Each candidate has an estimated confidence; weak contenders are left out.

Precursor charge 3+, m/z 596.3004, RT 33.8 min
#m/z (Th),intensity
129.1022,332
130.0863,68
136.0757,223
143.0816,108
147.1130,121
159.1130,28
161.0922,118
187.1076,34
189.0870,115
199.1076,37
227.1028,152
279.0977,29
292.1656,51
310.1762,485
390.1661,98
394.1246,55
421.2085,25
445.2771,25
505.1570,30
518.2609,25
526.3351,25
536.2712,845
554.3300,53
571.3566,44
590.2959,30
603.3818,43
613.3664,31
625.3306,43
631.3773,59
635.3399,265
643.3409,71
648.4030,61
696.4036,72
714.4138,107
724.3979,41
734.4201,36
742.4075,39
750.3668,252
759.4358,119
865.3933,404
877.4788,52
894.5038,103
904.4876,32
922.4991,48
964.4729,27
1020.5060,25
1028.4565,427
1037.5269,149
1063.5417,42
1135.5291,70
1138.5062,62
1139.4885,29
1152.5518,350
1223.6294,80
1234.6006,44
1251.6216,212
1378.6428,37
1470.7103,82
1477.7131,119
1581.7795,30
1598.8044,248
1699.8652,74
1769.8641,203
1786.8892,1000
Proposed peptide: STKKSVQYDDVPEYK 0.99
Modifications: none; Chemical formula: C79H123N19O28; Monoisotopic mass: 1785.8785 Da; Error: +0.5 ppm; Cleavages seen: 12 of 14; Taxon: Homo sapiens; Order not shown by the fragments: S5-V6, P12-E13
Annotated peaks: 1786.8892 precursor, 536.2712 y4, 310.1762 y2, 1028.4565 y8, 865.3933 y7, 1152.5518 b10, 129.1022 y1-18, 635.3399 y5, 750.3668 y6, 1598.8044 y13, 136.0757 immonium Y, 1251.6216 b11, 227.1028 int PE, 1037.5269 b9, 147.1130 y1, 759.4358 b7, 1477.7131 b13, 161.0922 a2, 189.0870 b2, 894.5038 a8, 390.1661 int PEY, 1470.7103 y12, 1223.6294 a11, 1699.8652 y14, 1135.5291 b10-17, 130.0863 y1-17, 1138.5062 y9-18, 631.3773 b6, 394.1246 int YDD, 292.1656 y2-18, 922.4991 b8, 1234.6006 b11-17, 603.3818 a6, 742.4075 b7-17, 199.1076 int PE-28, 187.1076 int SV, 904.4876 b8-18, 613.3664 b6-18, 1581.7795 y13-17, 590.2959 precursor-18^3, 1139.4885 y9-17, 279.0977 int YD, 159.1130 int SV-28, 1020.5060 b9-17, 445.2771 b4, 421.2085 y3-18, 518.2609 y4-18

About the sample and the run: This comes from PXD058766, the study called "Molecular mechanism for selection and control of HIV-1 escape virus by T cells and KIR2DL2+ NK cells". Species in the dataset: Homo sapiens and Human immunodeficiency virus 1. These peptides were analyzed without prior protease digestion. Spectra from Q Exactive HF.